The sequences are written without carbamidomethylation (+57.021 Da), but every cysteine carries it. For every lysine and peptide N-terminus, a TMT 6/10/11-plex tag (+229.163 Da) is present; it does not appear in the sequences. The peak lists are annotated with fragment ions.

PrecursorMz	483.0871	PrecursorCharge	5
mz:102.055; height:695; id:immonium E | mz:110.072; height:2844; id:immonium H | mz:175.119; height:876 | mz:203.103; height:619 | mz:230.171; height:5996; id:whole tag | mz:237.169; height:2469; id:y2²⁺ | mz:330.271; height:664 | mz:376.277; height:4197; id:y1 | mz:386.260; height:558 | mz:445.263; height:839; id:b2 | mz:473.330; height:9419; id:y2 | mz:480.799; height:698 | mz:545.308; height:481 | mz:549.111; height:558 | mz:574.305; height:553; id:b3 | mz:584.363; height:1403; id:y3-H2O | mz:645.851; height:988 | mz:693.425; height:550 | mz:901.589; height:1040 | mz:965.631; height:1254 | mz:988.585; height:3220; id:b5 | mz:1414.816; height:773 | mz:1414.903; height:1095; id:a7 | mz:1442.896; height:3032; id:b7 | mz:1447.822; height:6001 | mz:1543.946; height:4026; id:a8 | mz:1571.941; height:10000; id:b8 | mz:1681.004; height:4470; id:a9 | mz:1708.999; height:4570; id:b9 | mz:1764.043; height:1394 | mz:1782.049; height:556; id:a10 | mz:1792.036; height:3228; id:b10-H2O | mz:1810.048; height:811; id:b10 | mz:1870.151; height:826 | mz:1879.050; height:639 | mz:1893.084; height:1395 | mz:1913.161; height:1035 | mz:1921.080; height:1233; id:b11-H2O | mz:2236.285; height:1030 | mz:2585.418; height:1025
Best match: SQEGKPKEHTEPK (99%)
Elemental formula: C95[13C]16H183N23[15N]4O31 | Monoisotopic mass: 2410.3991 Da | Mass error: -0.0 ppm | Matched intensity: 74% | Backbone bonds with an ion: 9 of 12 | Source protein: Calpastatin (CAST, P20810) | Species: Homo sapiens | Order not shown by the fragments: S1-Q2, G4-K5, P6-K7

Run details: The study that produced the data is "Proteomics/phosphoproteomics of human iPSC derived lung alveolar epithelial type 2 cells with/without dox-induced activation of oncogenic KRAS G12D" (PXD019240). Sample from Homo sapiens. Experimental condition: strain: iPSC line with NKX2-1 GFP and SFTPC tdTomato reporters; material: iPSC-derived alveolar epithelial type 2 cells; genotype: doxycycline-inducible KRAS G12D in AAVS1; extract: whole proteome; tmt mix: doxycycline vs vehicle. Digested with trypsin. Instrument used: Q Exactive HF-X. Fragment peaks have been charge-reduced to 1+ wherever their charge could be determined.